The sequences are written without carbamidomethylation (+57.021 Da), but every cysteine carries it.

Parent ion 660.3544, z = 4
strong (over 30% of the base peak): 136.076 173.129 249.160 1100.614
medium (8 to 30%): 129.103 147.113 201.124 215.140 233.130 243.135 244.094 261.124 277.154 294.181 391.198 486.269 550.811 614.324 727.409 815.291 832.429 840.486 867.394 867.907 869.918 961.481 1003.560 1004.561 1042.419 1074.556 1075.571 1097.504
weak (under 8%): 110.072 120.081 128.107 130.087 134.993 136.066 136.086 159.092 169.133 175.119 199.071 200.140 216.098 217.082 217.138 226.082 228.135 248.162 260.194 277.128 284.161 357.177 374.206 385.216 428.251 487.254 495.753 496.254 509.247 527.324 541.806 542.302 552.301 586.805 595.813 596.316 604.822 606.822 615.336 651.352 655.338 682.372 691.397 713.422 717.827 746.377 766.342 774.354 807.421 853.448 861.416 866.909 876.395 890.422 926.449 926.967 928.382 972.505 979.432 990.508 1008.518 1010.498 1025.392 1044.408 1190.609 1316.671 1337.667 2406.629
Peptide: SLGNSLHPTVTTISEPYIIQTHTK selected as M+1
Confidence: good
Formula: C117H189N31O38; Calculated monoisotopic mass: 2636.3810 Da; Explained intensity: 58%; Bond coverage: 14 of 23; Protein match: Leucine-rich repeat-containing protein 4 (LRRC4, Q9HBW1); Position in protein: 622-645; Protein's organism: Homo sapiens
Matched peaks: 110.072 immonium H; 129.103 y(1)-H2O; 130.087 y(1)-NH3; 136.076 immonium Y; 147.113 y(1); 173.129 a(2); 199.071 int. SE-H2O; 201.124 b(2); 215.140 int. TI; 217.082 int. SE; 233.130 int. PY-CO; 248.162 y(2); 249.160 int. YI-CO; 261.124 int. PY; 277.154 int. YI; 374.206 int. PYI; 385.216 y(3); 486.269 y(4); 541.806 y(9)-H2O++; 542.302 y(9)-NH3++; 550.811 y(9)++; 595.813 b(12)-H2O++; 596.316 y(5)-H2O; 604.822 b(12)++; 606.822 y(10)-NH3++; 614.324 y(5); 615.336 y(10)++; 727.409 y(6); 807.421 y(14)-H2O++; 840.486 y(7); 890.422 b(9)-NH3; 1003.560 y(8); 1004.561 y(8) isotope; 1100.614 y(9); 1190.609 y(21)++; 1316.671 y(11)

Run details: This one is from Homo sapiens. The technique used to fragment the peptides was HCD.